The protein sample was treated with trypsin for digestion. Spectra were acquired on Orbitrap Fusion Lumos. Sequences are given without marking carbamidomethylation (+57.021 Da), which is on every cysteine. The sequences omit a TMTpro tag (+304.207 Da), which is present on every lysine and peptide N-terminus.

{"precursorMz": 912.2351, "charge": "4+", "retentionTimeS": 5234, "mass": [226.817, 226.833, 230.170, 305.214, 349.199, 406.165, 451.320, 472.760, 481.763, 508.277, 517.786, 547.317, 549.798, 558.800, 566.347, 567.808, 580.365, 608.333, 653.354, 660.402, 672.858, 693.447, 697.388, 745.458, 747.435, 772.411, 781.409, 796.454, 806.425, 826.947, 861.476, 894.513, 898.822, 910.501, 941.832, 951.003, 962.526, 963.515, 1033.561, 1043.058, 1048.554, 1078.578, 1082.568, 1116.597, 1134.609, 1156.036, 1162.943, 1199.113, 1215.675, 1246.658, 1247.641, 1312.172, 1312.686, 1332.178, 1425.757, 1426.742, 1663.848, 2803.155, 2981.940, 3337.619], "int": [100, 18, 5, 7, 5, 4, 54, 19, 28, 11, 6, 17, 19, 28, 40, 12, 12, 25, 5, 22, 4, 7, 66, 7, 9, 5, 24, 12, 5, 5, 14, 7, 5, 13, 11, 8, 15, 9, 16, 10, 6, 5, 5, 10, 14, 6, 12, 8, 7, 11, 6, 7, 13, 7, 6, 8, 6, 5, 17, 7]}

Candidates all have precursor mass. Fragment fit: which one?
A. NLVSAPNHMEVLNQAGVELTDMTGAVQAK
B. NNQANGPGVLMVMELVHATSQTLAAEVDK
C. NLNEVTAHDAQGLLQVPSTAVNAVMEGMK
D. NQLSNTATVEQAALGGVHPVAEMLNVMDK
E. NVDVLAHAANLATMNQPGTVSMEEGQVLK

(D)

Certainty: 99%
Peak annotations: y1 = 451.320; y2 = 566.347; y3 = 697.388; y3++ = 349.199; y4 = 796.454; y5 = 910.501; y15++ = 951.003; y17++ = 1043.058; y18++ = 1078.578; b2 = 547.317; b3 = 660.402; b4 = 747.435; b5 = 861.476; b6 = 962.526; b7 = 1033.561; b8 = 1134.609; b18++ = 1048.554; b22++ = 1246.658; b23++ = 1312.172; b25++ = 1425.757; b8-H2O = 1116.597; b9-H2O = 1215.675; tag ion = 305.214